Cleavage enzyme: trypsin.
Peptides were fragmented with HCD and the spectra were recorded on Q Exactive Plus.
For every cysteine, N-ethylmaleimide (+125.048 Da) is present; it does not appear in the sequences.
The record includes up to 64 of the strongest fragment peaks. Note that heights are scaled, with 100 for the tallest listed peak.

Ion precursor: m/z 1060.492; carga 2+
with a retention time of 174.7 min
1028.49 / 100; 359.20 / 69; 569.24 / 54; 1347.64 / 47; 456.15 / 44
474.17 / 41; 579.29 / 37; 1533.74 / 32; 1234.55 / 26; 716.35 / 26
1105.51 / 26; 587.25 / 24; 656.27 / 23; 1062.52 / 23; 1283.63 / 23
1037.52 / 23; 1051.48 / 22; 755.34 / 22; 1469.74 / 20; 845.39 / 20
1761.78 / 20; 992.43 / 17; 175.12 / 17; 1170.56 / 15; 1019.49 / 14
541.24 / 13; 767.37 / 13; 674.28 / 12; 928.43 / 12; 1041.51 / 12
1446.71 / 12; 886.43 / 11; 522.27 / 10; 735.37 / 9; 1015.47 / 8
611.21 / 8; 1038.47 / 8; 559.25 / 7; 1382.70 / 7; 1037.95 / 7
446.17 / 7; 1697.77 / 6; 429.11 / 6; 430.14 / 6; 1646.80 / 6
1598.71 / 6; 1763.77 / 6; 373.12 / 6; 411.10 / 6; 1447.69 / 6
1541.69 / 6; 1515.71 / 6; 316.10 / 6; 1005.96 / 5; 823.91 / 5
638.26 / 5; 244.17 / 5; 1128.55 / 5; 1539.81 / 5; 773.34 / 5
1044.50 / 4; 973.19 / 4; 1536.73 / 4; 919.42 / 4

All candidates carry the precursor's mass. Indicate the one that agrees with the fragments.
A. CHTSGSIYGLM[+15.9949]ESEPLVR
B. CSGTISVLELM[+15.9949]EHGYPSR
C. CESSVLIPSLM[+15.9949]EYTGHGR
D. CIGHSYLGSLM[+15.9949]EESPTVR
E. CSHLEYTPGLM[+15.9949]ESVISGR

(B)
Series b and y, matched ions: 1 for A, 27 for B, 2 for C, 1 for D and 2 for E.

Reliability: 0.99
Explained peaks: 175.12 (y1), 316.10 (b2), 359.20 (y3), 373.12 (b3), 446.17 (a4), 456.15 (b4-H2O), 474.17 (b4), 522.27 (y4), 559.25 (a5), 569.24 (b5-H2O), 579.29 (y5), 587.25 (b5), 656.27 (b6-H2O), 674.28 (b6), 716.35 (y6), 735.37 (y13-CH4SO(2+)), 755.34 (b7-H2O), 767.37 (y13(2+)), 773.34 (b7), 823.91 (y14(2+)), 845.39 (y7), 886.43 (b8), 928.43 (y8-CH4SO), 992.43 (y8), 1015.47 (b9), 1028.49 (p-CH4SO(2+)), 1041.51 (y9-CH4SO), 1051.48 (p-H2O(2+)), 1105.51 (y9), 1128.55 (b10), 1170.56 (y10-CH4SO), 1234.55 (y10), 1283.63 (y11-CH4SO), 1347.64 (y11), 1382.70 (y12-CH4SO), 1446.71 (y12), 1469.74 (y13-CH4SO), 1515.71 (y13-H2O), 1533.74 (y13), 1541.69 (b13), 1598.71 (b14), 1646.80 (y14), 1761.78 (b15)